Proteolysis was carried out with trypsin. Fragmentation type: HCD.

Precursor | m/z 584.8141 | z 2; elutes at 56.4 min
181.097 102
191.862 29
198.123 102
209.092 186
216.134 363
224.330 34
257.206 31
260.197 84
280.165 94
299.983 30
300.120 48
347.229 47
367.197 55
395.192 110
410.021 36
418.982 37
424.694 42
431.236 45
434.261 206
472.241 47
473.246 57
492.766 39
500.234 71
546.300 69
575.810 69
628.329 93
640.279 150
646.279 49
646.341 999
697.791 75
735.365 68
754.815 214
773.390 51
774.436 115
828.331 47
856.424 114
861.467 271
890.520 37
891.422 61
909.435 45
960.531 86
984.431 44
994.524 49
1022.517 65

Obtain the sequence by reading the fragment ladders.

Precursor record: m/z 584.8141 | charge 2+ | neutral mass 1167.614 Da.

y ions, from the C-terminus, starting at water plus a proton (19.018):
y2 260.197: +241.179 = possibly K + L/I
y3 347.229: +87.032 = S
y4 434.261: +87.032 = S
y6 646.341: +212.080 = possibly D + P
y7 774.436: +128.095 = K
y8 861.467: +87.031 = S
y9 960.531: +99.064 = V
Delta mass, final y ion to intact peptide (MH+): 208.09 = possibly A + H

b ladder, starting at 1.007 for a proton, read from the N-terminus:
b2 209.092: +208.085 = possibly A + H
b4 395.192: +186.100 = possibly S + V
b? 735.365: +340.173 = an open gap
b? 909.435: +174.070 = perhaps S + S
b? 1022.517: +113.082 = L/I
Gap between the last b ion and the whole peptide (MH+, less water): 128.09 = K

That gives <gap 208.085>VSK<gap 212.080>SSLK; these steps do not settle the rest. I and L are not distinguished.

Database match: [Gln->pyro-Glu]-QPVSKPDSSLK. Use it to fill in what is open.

The gap of 208.085 is [Gln->pyro-Glu]-QP, calculated 208.085.
The gap of 212.080 is PD, calculated 212.080.
Its calculated mass is 1167.614 Da, and the precursor gives 1167.614.

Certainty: 99%
Ions assigned:
181.097  a2
198.123  internal SK-H2O
209.092  b2
216.134  internal SK
260.197  y2
280.165  a3
300.120  internal PDS
347.229  y3
367.197  a4
395.192  b4
431.236  y8++
434.261  y4
500.234  internal PDSSL
575.810  precursor-H2O++
628.329  y6-H2O
646.341  y6
735.365  b7
774.436  y7
861.467  y8
891.422  b9-H2O
909.435  b9
960.531  y9
994.524  a10
1022.517  b10